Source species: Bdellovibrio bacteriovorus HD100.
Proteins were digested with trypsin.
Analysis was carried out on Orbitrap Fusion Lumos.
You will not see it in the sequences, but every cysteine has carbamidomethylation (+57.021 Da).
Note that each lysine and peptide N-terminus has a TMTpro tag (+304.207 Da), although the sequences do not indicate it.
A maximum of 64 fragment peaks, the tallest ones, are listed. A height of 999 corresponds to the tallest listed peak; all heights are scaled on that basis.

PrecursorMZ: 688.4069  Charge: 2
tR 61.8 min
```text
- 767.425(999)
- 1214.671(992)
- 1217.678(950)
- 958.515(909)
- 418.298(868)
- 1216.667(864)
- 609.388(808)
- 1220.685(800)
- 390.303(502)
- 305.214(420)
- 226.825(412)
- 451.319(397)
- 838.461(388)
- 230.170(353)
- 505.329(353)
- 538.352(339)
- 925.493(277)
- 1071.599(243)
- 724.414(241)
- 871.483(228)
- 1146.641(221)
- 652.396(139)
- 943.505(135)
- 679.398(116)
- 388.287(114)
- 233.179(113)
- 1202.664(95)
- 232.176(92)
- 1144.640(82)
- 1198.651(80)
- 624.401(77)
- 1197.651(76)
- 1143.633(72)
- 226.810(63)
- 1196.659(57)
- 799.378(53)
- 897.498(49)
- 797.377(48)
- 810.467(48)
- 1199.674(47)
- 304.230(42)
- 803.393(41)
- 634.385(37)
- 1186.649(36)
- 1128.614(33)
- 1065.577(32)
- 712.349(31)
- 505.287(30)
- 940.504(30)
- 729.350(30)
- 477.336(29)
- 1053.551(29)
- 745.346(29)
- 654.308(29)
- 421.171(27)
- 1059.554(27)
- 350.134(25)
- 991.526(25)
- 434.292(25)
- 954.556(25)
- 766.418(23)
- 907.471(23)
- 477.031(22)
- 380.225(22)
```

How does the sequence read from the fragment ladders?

Given a precursor m/z of 688.4069 and a charge of 2+, the neutral mass equals 1374.799 Da.

Start at 19.018 (water plus a proton) and follow the y series from the C-terminus:
y1 451.319: +432.301 = K(+304.21)
y2 538.352: +87.033 = S
y3 609.388: +71.036 = A
y4 724.414: +115.026 = D
y5 871.483: +147.069 = F
y6 958.515: +87.032 = S
End of the y ladder to MH+: 417.29 = L/I with the terminal +304.21

b series from the N-terminal end, starting value H+ (1.007):
b1 418.298: +417.291 = L/I with the terminal +304.21
b2 505.329: +87.031 = S
b3 652.396: +147.067 = F
b4 767.425: +115.029 = D
b5 838.461: +71.036 = A
b6 925.493: +87.032 = S
Whole peptide (MH+, less water) minus the last b ion: 432.30 = K(+304.21)

It matches ISFDASK, which is 1374.800 Da by calculation. Caveat: nothing in these steps tells L from I.

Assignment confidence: 0.99
Peak labels:
| m/z | ion |
|---|---|
| 305.214 | whole tag |
| 350.134 | SFD internal |
| 390.303 | a1 |
| 418.298 | b1 |
| 421.171 | SFDA internal |
| 434.292 | y1-NH3 |
| 451.319 | y1 |
| 477.336 | a2 |
| 505.329 | b2 |
| 538.352 | y2 |
| 609.388 | y3 |
| 624.401 | a3 |
| 634.385 | b3-H2O |
| 652.396 | b3 |
| 679.398 | prec-H2O^2 |
| 724.414 | y4 |
| 767.425 | b4 |
| 810.467 | a5 |
| 838.461 | b5 |
| 871.483 | y5 |
| 897.498 | a6 |
| 925.493 | b6 |
| 940.504 | y6-H2O |
| 958.515 | y6 |